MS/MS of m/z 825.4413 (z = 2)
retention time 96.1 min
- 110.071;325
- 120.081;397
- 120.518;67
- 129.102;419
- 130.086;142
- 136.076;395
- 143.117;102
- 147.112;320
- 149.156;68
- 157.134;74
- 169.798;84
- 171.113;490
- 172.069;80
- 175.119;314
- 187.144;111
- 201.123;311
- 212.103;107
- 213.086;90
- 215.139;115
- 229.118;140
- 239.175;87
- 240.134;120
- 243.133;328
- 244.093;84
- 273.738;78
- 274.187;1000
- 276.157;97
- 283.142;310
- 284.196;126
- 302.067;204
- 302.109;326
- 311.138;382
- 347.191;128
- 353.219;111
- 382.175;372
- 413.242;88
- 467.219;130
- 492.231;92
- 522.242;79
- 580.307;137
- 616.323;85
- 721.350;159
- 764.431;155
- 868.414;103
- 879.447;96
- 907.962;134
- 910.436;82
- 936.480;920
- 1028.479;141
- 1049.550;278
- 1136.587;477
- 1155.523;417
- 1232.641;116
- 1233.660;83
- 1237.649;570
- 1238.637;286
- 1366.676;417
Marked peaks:
175.12 y1
467.22 y3
580.31 y4
764.43 y6
879.45 y7
936.48 y8
1049.55 y9
1136.59 y10
1237.65 y11
1366.68 y12
171.11 b2
284.20 b3
413.24 b4
143.12 a2
244.09 internal-GDA
136.08 imm(Y)
Best match: VAIETSIGDALLYER
Confidence: 99%
Elemental formula: C73H120N18O25
Error: +0.5 ppm
Bonds covered: 11 of 14
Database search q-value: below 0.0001
Observed mass: 1648.868 Da

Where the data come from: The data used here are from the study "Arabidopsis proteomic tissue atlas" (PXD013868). The biological material was derived from Arabidopsis thaliana. Sample details: strain: Columbia-0; genotype: wild type. Protease used: trypsin. The measurements used Q Exactive HF as the mass spectrometer and HCD for fragmentation.